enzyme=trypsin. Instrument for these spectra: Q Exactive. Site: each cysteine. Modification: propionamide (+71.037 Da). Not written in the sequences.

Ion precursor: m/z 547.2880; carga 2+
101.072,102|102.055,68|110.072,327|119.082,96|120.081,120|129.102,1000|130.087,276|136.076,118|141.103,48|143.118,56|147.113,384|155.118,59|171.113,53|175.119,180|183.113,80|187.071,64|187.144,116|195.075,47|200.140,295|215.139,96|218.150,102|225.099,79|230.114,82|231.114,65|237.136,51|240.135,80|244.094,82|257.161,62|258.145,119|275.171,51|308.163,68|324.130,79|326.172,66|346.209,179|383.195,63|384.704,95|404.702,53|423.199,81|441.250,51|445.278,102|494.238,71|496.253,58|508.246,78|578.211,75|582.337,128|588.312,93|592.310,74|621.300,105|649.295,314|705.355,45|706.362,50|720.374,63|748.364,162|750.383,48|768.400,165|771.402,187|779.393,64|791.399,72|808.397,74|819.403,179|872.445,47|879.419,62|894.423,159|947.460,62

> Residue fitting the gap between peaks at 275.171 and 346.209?
Observed difference: 71.038. Matching residue: alanine (A). Residue mass: 71.037.

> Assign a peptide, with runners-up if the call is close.
[Gln->pyro-Glu]-QTLGEHVAQK [very strong]

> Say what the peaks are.
101.072 immonium Q; 102.055 immonium E; 110.072 immonium H; 129.102 y1-H2O+; 130.087 y1-NH3+; 147.113 y1+; 195.075 b2-H2O+; 257.161 y2-H2O+; 258.145 y2-NH3+; 275.171 y2+; 308.163 b3-H2O+; 324.130 internal-GEH; 326.172 b3+; 346.209 y3+; 383.195 b4+; 384.704 y7++; 423.199 internal-GEHV; 441.250 y8++; 445.278 y4+; 582.337 y5+; 621.300 a6+; 649.295 b6+; 720.374 a7+; 748.364 b7+; 768.400 y7+; 819.403 b8+; 947.460 b9+

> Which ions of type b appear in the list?
b3, b4, b6, b7, b8 and b9.

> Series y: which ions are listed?
y1, y2, y3, y4, y5, y7 and y8.

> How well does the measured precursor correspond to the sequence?
Taking 547.2855 as the calculated m/z, the error equals +4.6 ppm.

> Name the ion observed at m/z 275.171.
Peak m/z 275.171 -> y2+: the last 2 residues (QK), charge 1+.